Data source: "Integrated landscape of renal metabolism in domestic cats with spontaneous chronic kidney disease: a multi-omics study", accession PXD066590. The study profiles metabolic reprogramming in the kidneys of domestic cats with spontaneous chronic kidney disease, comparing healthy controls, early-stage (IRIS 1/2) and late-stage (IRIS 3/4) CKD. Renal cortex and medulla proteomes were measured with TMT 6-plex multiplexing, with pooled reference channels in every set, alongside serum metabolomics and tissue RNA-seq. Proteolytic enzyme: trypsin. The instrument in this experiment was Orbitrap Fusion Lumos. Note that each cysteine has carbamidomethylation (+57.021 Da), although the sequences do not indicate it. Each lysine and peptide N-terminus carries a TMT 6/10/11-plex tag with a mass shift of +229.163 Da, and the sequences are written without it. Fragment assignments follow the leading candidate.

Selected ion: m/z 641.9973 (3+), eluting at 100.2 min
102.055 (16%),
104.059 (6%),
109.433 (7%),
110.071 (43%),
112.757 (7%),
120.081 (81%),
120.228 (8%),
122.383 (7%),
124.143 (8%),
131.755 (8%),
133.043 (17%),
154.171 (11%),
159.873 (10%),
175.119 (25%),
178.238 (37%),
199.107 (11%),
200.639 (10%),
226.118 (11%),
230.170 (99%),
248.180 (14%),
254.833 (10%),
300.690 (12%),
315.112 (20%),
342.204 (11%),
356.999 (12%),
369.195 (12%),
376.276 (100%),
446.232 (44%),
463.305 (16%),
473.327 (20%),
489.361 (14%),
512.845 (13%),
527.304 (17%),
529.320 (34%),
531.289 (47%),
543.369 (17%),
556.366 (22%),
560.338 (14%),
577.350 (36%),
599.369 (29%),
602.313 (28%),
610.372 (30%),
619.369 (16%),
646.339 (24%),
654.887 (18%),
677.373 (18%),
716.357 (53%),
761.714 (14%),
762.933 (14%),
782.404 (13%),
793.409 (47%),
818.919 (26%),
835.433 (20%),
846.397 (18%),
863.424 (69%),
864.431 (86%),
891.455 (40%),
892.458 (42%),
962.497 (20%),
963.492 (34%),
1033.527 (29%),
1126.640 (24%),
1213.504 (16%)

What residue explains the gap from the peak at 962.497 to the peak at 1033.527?
The step is 71.030; alanine (A) has residue mass 71.037 and matches it.

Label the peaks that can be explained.
120.081: imm F
133.043: imm C(cam)
226.118: APG internal
230.170: tag ion
315.112: PGC internal
369.195: y5^2
376.276: y1
446.232: y7^2
463.305: y2
531.289: y9^2
577.350: y4
602.313: b3
716.357: b4
835.433: a5
846.397: b5-NH3
863.424: b5
891.455: y7
892.458: y7+i
962.497: b6
1033.527: b7

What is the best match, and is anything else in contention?
WADNFVAPGCGGSK, 99%

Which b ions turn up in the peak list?
b3, b4, b5, b6 and b7.

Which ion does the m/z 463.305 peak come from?
Ion y2 is the peak at m/z 463.305: the last 2 residues (SK), charge 1+.